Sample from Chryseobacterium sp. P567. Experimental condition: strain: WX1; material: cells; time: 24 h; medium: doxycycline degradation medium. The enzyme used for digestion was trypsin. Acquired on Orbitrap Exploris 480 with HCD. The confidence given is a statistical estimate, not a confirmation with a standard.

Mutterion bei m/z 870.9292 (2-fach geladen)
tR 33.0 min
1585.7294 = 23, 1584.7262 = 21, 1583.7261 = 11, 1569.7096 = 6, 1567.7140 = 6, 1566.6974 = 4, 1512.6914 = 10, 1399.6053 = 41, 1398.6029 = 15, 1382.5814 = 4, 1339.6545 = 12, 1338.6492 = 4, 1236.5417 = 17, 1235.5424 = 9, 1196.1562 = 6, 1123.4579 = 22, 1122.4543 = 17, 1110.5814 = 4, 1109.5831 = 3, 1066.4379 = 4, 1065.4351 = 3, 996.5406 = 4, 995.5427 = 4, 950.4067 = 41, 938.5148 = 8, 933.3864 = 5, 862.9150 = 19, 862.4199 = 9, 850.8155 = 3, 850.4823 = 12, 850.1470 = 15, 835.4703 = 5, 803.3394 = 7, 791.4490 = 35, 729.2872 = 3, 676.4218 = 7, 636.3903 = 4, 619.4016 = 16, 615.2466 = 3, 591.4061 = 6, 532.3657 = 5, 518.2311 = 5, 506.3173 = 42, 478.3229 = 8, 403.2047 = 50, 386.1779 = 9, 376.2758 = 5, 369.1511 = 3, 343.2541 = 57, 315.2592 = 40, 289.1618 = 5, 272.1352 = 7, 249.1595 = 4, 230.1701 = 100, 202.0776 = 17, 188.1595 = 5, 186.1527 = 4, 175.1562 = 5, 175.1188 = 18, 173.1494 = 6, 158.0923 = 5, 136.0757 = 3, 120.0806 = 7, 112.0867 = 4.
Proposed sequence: [TMT6plex]-IYIGDFGNNDNNR (confidence 50%); [TMT6plex]-LYIGDFGNNDNNR (confidence 50%)
Leucine and isoleucine cannot be told apart here.
Measured neutral mass: 1739.844 Da
Peak identities (first sequence):
Imm-R-NH3: 112.0867
Imm-F: 120.0806
Imm-Y: 136.0757
y1-NH3: 158.0923
y1: 175.1188
tag ion: 230.1701
y2-NH3: 272.1352
y2: 289.1618
a1: 315.2592
b1: 343.2541
y3-NH3: 386.1779
y3: 403.2047
a2: 478.3229
b2: 506.3173
y4: 518.2311
a3: 591.4061
y5-NH3: 615.2466
b3: 619.4016
b4: 676.4218
y6-NH3: 729.2872
b5: 791.4490
y7: 803.3394
parent-NH3(2+): 862.4199
parent-NH3(2+) iso1: 862.9150
y8-NH3: 933.3864
b6: 938.5148
y8: 950.4067
b7: 995.5427
b7 iso1: 996.5406
y9: 1065.4351
y9 iso1: 1066.4379
b8: 1109.5831
b8 iso1: 1110.5814
y10: 1122.4543
y10 iso1: 1123.4579
y11: 1235.5424
b10: 1338.6492
y12: 1398.6029